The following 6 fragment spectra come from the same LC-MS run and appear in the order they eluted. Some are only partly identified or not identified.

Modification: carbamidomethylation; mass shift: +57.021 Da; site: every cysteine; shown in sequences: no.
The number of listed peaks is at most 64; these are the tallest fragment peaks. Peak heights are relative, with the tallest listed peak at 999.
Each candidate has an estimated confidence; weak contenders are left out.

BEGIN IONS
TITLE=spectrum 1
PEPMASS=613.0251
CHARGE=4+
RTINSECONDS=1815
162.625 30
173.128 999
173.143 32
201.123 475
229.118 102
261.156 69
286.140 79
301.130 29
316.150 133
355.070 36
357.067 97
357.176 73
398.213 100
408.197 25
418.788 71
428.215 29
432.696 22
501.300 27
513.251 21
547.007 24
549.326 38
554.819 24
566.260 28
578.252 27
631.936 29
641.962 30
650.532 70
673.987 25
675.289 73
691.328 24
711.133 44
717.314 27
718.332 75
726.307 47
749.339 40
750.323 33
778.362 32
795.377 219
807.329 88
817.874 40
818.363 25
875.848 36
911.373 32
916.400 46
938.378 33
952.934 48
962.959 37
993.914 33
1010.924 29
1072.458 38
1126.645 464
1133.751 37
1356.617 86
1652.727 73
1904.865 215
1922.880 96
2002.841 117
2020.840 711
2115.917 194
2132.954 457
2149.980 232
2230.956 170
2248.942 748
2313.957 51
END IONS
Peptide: TVDLGAAAHYTGDKSS[Phospho]PNADHNK
Reliability: 90%
Next best: none
What each peak is:
173.128  a2
2248.942  y21
2020.840  y19
201.123  b2
795.377  y7
2115.917  y20-H2O
2230.956  y21-H2O
316.150  b3
2002.841  y19-H2O
229.118  internal DL
398.213  y3
1922.880  y19-H3PO4
807.329  y14++
286.140  internal DLG
357.176  internal DLGA
1652.727  y15-H3PO4
675.289  y12++
261.156  y2
875.848  y15++
750.323  y21+++
938.378  y17-NH3++
911.373  y16++
778.362  y7-NH3
1010.924  y19++
301.130  internal HY
566.260  y5-H2O
432.696  y8-H3PO4++
513.251  y4

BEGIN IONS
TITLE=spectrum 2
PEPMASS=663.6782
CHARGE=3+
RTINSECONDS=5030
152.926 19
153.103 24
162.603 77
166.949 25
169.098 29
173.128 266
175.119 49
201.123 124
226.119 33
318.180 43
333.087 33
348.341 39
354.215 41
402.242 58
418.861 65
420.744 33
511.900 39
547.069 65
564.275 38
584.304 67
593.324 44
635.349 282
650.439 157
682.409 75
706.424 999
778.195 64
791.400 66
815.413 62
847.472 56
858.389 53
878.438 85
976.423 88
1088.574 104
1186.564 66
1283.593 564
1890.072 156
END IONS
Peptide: KPQPAIAPPLSSS[Phospho]PLYSR
Reliability: 70%
Next best: KPQPAIAPPLSS[Phospho]SPLYSR, probability 15%
What each peak is, taking the likeliest candidate:
706.424  b7
1283.593  y11
635.349  y5
173.128  internal LS-CO
201.123  internal LS
1088.574  y10-H3PO4
976.423  y8
878.438  y8-H3PO4
791.400  y7-H3PO4
1186.564  y10
402.242  b8++
175.119  y1
593.324  y11-H3PO4++
318.180  y5++
354.215  b3
226.119  internal PQ
169.098  b3-NH3++

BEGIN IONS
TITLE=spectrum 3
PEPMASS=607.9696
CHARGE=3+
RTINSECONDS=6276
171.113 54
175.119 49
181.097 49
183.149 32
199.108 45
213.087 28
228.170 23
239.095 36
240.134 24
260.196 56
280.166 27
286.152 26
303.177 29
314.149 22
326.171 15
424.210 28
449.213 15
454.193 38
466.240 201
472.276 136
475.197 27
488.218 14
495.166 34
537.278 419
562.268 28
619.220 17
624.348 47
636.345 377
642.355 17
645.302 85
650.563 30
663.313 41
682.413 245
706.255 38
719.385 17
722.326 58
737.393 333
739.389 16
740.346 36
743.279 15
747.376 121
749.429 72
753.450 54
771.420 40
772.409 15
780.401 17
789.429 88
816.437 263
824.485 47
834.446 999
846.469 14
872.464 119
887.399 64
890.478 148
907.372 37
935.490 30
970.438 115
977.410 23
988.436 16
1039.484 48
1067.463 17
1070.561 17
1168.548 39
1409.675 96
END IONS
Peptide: KVPS[Phospho]FTFTPTVAYQR
Reliability: 90%
Next best: KVPSFT[Phospho]FTPTVAYQR, probability 10%
What each peak is, taking the likeliest candidate:
834.446  y7
537.278  y4
636.345  y5
737.393  y6
816.437  y7-H2O
466.240  y3
890.478  b8-H3PO4
970.438  b8-H2O
789.429  b7-H3PO4
887.399  b7
722.326  b6-H2O
171.113  internal VA
181.097  internal TP-H2O
175.119  y1
199.108  internal TP
1168.548  b10-H2O
935.490  y8
303.177  y2
475.197  b4-NH3
286.152  y2-NH3
228.170  b2
642.355  b6-H3PO4
719.385  y6-H2O
449.213  y3-NH3

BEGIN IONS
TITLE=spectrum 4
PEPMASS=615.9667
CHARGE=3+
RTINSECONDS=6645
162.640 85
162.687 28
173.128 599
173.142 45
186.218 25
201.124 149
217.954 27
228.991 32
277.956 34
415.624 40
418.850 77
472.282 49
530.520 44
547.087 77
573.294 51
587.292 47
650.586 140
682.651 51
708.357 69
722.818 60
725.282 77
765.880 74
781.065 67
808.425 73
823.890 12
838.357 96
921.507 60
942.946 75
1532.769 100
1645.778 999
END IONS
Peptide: SIDDLEDHLYQQLEK
Reliability: 90%
Next best: none
What each peak is:
1645.778  y13
173.128  a2
201.124  b2
765.880  y12++
808.425  y6
708.357  y11++
921.507  y7
587.292  y9++

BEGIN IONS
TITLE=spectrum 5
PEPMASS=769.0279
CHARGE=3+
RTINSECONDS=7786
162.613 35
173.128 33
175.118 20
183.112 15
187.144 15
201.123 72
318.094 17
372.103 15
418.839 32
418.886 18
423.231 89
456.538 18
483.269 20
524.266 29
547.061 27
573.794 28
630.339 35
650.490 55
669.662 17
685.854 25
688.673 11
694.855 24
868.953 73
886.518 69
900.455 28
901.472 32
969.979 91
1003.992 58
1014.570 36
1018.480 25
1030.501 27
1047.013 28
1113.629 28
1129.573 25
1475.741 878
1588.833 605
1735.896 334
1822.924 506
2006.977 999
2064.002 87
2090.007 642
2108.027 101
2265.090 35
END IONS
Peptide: VTS[Phospho]DSFISELVSDREGQISR
Reliability: 75%
Next best: VTSDS[Phospho]FISELVSDREGQISR, probability 20%
What each peak is, taking the likeliest candidate:
2006.977  y18-H3PO4
1475.741  y13
1588.833  y14
1822.924  y16
1735.896  y15
2108.027  y19-H3PO4
423.231  y7++
201.123  b2
1003.992  y18-H3PO4++
630.339  y11++
173.128  a2
524.266  y9++
573.794  y10++
1030.501  y9-NH3
685.854  y12-H2O++
694.855  y12++
175.118  y1
183.112  b2-H2O

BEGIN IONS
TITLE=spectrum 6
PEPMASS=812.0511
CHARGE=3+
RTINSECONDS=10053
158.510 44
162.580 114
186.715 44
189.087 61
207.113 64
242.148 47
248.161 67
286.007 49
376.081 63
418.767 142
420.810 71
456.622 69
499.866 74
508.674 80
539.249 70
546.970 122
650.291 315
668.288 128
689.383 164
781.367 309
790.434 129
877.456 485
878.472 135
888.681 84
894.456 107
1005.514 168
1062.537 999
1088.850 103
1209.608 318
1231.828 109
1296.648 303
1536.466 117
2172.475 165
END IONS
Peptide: STS[Phospho]DLAELLQSFGGASTGGDVLTK
Reliability: 80%
Next best: S[Phospho]TSDLAELLQSFGGASTGGDVLTK, probability 5%
What each peak is, taking the likeliest candidate:
1062.537  y12
877.456  y9
1209.608  y13
1296.648  y14
1005.514  y11
689.383  y7
790.434  y8
248.161  y2
189.087  b2
242.148  internal LQ

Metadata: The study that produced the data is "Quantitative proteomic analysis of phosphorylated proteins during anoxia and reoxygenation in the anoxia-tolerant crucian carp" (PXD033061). Sample source (organism): Carassius carassius. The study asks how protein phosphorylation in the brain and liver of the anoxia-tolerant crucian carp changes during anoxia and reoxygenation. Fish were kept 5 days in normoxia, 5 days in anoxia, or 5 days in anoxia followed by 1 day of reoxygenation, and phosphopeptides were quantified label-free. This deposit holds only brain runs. Experimental condition: material: brain; extract: phosphopeptides (TiO2 enrichment). Digestion enzyme: trypsin. Analysis was carried out on Q Exactive.